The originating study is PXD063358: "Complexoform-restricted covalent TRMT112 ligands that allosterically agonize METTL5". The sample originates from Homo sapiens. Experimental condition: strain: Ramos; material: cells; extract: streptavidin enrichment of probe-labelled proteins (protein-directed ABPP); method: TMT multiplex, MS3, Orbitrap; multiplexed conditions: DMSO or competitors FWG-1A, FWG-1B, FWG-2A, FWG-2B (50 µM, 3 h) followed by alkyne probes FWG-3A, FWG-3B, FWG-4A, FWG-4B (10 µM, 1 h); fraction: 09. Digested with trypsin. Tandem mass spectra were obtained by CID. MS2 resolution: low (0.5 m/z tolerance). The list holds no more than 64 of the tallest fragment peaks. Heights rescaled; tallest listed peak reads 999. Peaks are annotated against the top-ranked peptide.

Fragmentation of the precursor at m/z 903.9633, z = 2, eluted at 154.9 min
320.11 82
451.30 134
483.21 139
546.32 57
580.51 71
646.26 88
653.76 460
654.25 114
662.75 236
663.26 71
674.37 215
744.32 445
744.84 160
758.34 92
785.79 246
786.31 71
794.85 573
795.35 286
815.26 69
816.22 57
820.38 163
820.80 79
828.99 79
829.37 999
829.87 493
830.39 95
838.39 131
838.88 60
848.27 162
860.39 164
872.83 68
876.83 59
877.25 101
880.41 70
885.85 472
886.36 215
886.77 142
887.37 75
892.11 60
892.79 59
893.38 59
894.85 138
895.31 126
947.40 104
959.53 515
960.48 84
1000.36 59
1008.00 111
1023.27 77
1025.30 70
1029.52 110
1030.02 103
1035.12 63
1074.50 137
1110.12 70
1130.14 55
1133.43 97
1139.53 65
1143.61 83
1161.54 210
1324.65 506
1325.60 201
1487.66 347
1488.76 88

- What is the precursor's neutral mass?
  Mass (neutral) 1805.912 Da, computed as (m/z − 1.00728) × 2.

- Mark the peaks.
  320.11 = y3, 483.21 = y4, 546.32 = b3, 646.26 = y5, 674.37 = b4, 848.27 = y7, 860.39 = b5, 894.85 = p-H2O^2, 947.40 = y8, 959.53 = b6, 960.48 = b6 13C, 1074.50 = b7, 1133.43 = y9, 1143.61 = b8-H2O, 1161.54 = b8, 1324.65 = b9, 1325.60 = b9 13C, 1487.66 = b10, 1488.76 = b10 13C

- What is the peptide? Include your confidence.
  [+304.2071]-GLAQWVDSYYTSL
Confidence: 0.99
Close rivals: none close

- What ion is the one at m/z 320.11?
  What appears at m/z 320.11 is y3, namely the last 3 residues (TSL), charge 1+.

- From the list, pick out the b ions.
  b3, b4, b5, b6, b7, b8, b9 and b10.

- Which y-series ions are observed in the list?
  y3, y4, y5, y7, y8 and y9.